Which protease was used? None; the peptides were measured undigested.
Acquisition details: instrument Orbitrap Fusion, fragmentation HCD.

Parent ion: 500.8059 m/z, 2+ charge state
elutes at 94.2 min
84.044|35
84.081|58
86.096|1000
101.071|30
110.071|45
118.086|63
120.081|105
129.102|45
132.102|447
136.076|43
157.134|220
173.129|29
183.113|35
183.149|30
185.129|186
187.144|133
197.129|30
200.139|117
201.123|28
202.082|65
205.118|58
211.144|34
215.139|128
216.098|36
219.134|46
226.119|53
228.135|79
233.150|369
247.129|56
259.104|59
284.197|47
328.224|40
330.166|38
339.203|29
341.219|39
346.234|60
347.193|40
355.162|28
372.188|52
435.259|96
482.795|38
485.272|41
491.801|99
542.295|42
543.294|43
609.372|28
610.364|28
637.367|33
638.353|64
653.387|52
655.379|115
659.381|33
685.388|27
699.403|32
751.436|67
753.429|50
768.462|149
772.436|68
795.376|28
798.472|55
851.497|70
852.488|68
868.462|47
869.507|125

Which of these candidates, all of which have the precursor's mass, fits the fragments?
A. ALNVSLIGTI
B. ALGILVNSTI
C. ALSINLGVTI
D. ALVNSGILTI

(D)

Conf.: almost certain, 99%
Assigned peaks:
m/z 86.096: imm L/I
m/z 132.102: y1
m/z 157.134: a2
m/z 185.129: b2
m/z 202.082: internal NS
m/z 215.139: y2-H2O
m/z 233.150: y2
m/z 259.104: internal NSG
m/z 284.197: b3
m/z 328.224: y3-H2O
m/z 346.234: y3
m/z 372.188: internal NSGI
m/z 485.272: b5
m/z 491.801: p-H2O 2+
m/z 542.295: b6
m/z 637.367: b7-H2O
m/z 638.353: b7-NH3
m/z 655.379: b7
m/z 699.403: y7-H2O
m/z 751.436: b8-NH3
m/z 768.462: b8
m/z 798.472: y8-H2O
m/z 851.497: b9-H2O
m/z 852.488: b9-NH3
m/z 869.507: b9